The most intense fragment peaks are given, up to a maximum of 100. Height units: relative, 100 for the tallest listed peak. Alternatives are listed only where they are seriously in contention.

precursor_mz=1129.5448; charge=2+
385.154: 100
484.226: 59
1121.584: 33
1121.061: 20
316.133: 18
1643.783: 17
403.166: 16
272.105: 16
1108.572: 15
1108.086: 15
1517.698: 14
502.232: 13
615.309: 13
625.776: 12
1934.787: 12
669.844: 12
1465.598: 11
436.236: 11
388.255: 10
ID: [Acetyl]-AAMSVIGIDFGNESC[Carbamidomethyl]YIAVAK
Match confidence: fairly high, 90%
Modifications: acetylation on the N-terminus and carbamidomethylation on C15 | Formula: C99H156N24O32S2 | Theoretical neutral mass: 2257.0759 Da | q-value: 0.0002 | Residues whose order the peaks leave open: A1-M3, G7-I17, A18-K21
Assigned peaks: {"388.255": "y4", "1643.783": "y15", "316.133": "b3 +[Acetyl]-AAM", "403.166": "b4 +S", "502.232": "b5 +V", "615.309": "b6 +I", "385.154": "b4-H2O", "484.226": "b5-H2O"}

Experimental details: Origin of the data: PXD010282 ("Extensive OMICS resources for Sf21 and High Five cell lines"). Species in the dataset: Spodoptera frugiperda and Trichoplusia ni. Experimental condition: strain: High Five; material: cells; extract: tryptic peptides, high pH reversed-phase prefractionated; method: MaxQuant Andromeda peak list, HCD FTMS. Proteolytic enzyme: trypsin. The peak lists were processed by MaxQuant, which moves fragments of known charge to their 1+ m/z.